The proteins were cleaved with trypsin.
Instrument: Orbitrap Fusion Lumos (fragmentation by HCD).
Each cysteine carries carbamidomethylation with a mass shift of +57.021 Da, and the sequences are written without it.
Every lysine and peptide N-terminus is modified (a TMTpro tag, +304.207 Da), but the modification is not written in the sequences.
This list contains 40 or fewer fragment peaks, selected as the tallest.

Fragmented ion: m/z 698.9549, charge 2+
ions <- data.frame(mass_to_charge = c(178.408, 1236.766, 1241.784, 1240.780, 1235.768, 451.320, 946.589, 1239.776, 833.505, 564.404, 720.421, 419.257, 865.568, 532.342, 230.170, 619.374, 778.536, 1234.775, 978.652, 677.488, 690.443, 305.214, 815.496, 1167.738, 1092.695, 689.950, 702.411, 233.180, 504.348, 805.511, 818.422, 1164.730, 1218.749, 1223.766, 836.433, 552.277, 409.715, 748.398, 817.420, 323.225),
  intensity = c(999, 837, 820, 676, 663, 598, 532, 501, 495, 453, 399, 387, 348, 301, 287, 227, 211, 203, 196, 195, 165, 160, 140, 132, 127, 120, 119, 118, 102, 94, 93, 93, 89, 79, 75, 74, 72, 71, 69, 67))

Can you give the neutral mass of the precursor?
A neutral mass of 1395.895 Da follows from (m/z − 1.00728) × 2.

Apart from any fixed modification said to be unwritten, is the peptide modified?
No, none to report.

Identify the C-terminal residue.
K = lysine.

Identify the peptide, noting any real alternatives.
1) NLSTILK - very strong, 99%

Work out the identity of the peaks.
tag ion	305.214
b1	419.257
y1	451.320
a2	504.348
b2	532.342
y2	564.404
b3	619.374
y3	677.488
precursor-H2O(2+)	689.950
precursor-NH3(2+)	690.443
b4-H2O	702.411
b4	720.421
y4	778.536
a5	805.511
b5-H2O	815.496
b5	833.505
y5	865.568
b6	946.589
y6	978.652

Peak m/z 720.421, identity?
The peak at m/z 720.421 belongs to b4, i.e. the first 4 residues (NLST), charge 1+.